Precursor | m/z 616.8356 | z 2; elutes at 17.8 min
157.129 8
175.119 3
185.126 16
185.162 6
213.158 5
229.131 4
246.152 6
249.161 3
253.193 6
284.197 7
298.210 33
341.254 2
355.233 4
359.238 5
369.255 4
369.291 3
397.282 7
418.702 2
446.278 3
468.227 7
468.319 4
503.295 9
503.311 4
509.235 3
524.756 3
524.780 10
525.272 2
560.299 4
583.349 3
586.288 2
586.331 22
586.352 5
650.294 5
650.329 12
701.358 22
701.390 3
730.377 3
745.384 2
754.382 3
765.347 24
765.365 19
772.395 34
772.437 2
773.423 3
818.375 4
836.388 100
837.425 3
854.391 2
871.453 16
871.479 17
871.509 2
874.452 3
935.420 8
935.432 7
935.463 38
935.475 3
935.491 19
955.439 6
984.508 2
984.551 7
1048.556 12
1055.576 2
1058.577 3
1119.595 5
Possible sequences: {"LAIVADM(ox)GSLAR": 0.99}
Calculated mass: 1231.6595 Da
Precursor mass error: -2.3 ppm
Share of listed intensity explained: 68%
Annotated peaks:
157.129 8 unassigned
175.119 3 y1
185.126 16 b2
185.162 6 unassigned
213.158 5 unassigned
229.131 4 y2-NH3
246.152 6 y2
249.161 3 unassigned
253.193 6 unassigned
284.197 7 int. AIV
298.210 33 b3
341.254 2 unassigned
355.233 4 int. AIVA
359.238 5 y3
369.255 4 unassigned
369.291 3 unassigned
397.282 7 b4
418.702 2 y8++
446.278 3 y4
468.227 7 y9++
468.319 4 b5
503.295 9 y5
503.311 4 unassigned
509.235 3 unassigned
524.756 3 unassigned
524.780 10 y10++
525.272 2 unassigned
560.299 4 y11++
583.349 3 b6
586.288 2 unassigned
586.331 22 y6-CH4SO
586.352 5 unassigned
650.294 5 unassigned
650.329 12 y6
701.358 22 y7-CH4SO
701.390 3 unassigned
730.377 3 b7
745.384 2 unassigned
754.382 3 unassigned
765.347 24 y7
765.365 19 unassigned
772.395 34 y8-CH4SO
772.437 2 unassigned
773.423 3 unassigned
818.375 4 y8-H2O
836.388 100 y8
837.425 3 unassigned
854.391 2 unassigned
871.453 16 unassigned
871.479 17 unassigned
871.509 2 unassigned
874.452 3 unassigned
935.420 8 unassigned
935.432 7 unassigned
935.463 38 y9
935.475 3 unassigned
935.491 19 unassigned
955.439 6 unassigned
984.508 2 unassigned
984.551 7 y10-CH4SO
1048.556 12 y10
1055.576 2 unassigned
1058.577 3 unassigned
1119.595 5 y11

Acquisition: Conditions of this sample: organism: Mycobacterium bovis BCG; medium: Sauton medium; extract: SDS-PAGE gel band, in-gel trypsin digest. Enzymatic digestion was performed using trypsin. Acquired on TripleTOF 5600.